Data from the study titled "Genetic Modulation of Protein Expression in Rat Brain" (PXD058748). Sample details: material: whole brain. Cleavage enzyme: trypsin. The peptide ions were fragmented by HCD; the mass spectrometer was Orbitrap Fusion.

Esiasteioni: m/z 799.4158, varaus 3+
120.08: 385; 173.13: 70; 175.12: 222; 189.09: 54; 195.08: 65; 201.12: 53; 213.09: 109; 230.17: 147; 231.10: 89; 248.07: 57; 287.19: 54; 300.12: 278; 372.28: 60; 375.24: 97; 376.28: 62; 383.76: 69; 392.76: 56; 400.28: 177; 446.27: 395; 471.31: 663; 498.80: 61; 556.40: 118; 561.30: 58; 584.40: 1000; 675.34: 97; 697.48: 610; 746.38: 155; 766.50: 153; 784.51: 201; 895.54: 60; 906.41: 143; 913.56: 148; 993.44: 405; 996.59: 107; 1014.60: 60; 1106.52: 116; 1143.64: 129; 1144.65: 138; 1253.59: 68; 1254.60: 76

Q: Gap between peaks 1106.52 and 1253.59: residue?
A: Gap of 147.07 observed, consistent with residue mass 147.07 for phenylalanine (F).

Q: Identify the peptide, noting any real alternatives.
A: (+229.16)-GLAILSETEFLSC(+57.02)ANDASIR - 0.99

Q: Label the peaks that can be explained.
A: 175.12 = y1 +R, 375.24 = y3 +SI, 446.27 = y4 +A, 561.30 = y5 +D, 675.34 = y6 +N, 746.38 = y7 +A, 906.41 = y8 +C(+57.02), 993.44 = y9 +S, 1106.52 = y10 +L, 1253.59 = y11 +F, 287.19 = b1 +(+229.16)-G, 400.28 = b2 +L, 471.31 = b3 +A, 584.40 = b4 +I, 697.48 = b5 +L, 784.51 = b6 +S, 913.56 = b7 +E, 1014.60 = b8 +T, 1143.64 = b9 +E, 766.50 = b6-H2O, 895.54 = b7-H2O, 996.59 = b8-H2O, 372.28 = a2, 556.40 = a4, 173.13 = int LS-CO, 201.12 = int LS, 213.09 = int ET-H2O, 231.10 = int ET, 248.07 = int SC(+57.02), 120.08 = immonium F, 230.17 = tag ion, 1144.65 = b9 M+1, 1254.60 = y11 M+1

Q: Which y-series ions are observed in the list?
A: y1, y3, y4, y5, y6, y7, y8, y9, y10 and y11.